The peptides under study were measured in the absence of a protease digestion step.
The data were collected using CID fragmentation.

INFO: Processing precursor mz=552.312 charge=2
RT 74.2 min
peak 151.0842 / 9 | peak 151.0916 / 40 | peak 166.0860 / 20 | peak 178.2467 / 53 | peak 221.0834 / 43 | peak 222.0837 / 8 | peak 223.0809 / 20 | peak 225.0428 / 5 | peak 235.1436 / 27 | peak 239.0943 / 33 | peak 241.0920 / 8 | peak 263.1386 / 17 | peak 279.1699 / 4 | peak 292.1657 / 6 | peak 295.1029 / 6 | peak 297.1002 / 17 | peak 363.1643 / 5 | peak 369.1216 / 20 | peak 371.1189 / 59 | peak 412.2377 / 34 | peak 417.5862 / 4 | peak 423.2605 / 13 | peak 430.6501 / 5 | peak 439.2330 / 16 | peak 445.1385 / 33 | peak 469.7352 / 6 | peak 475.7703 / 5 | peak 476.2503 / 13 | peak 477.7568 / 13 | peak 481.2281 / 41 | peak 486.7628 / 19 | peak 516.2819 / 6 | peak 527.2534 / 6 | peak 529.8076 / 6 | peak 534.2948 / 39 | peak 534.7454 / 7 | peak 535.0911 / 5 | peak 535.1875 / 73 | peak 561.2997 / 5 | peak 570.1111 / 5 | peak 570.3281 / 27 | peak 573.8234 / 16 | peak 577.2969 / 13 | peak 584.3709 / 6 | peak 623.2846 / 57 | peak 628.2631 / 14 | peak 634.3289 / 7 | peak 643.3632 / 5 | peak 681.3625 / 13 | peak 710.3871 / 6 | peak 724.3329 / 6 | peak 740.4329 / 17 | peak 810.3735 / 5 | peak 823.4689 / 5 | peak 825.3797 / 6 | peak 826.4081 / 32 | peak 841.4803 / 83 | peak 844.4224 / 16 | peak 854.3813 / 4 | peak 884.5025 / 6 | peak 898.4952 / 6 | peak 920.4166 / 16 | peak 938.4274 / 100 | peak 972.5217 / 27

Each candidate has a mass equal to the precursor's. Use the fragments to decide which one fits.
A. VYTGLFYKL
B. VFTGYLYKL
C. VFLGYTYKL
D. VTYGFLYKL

A, that is, VYTGLFYKL.

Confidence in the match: 99%
Peak assignments: 235.14 a2 | 263.14 b2 | 412.24 y7-H2O^2 | 423.26 y3 | 439.23 internal FYK | 477.76 b8-H2O^2 | 486.76 b8^2 | 516.28 b5-H2O | 534.29 b5 | 570.33 y4 | 681.36 b6 | 740.43 y6 | 823.47 y7-H2O | 826.41 b7-H2O | 841.48 y7 | 844.42 b7 | 972.52 b8
Likely co-fragmented peptide: AYQLM[+15.9949]TDVF (2+, m/z 552.26): 166.09 y1 | 363.16 b3 | 476.25 b4 | 481.23 y4 | 623.28 b5 | 628.26 y5 | 724.33 b6 | 938.43 b8